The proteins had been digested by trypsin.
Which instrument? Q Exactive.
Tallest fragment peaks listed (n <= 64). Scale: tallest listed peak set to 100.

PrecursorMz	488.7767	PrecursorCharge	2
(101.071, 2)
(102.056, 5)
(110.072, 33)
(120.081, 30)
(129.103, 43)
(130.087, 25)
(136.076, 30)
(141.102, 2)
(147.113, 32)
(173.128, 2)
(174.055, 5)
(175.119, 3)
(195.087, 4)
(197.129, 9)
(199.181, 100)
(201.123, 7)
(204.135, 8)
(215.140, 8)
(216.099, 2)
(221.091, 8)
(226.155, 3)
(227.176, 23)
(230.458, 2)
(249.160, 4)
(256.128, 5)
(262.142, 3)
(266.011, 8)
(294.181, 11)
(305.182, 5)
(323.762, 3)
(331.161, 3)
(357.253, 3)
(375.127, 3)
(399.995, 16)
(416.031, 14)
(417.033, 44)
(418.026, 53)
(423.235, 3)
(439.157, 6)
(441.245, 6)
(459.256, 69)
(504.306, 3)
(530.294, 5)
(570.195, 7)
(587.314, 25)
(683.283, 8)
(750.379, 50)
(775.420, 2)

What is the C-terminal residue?
Lysine, symbol K.

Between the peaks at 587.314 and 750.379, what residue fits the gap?
With a residue mass of 163.063, tyrosine (Y) matches the gap of 163.065.

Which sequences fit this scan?
IIYGAPGTGK 99%

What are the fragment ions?
129.103 y1-H2O+, 130.087 y1-NH3+, 136.076 Y immonium, 147.113 y1+, 199.181 a2+, 204.135 y2+, 216.099 int. GTG, 221.091 int. YG, 227.176 b2+, 256.128 int. PGT, 305.182 y3+, 441.245 y5-H2O+, 459.256 y5+, 530.294 y6+, 587.314 y7+, 750.379 y8+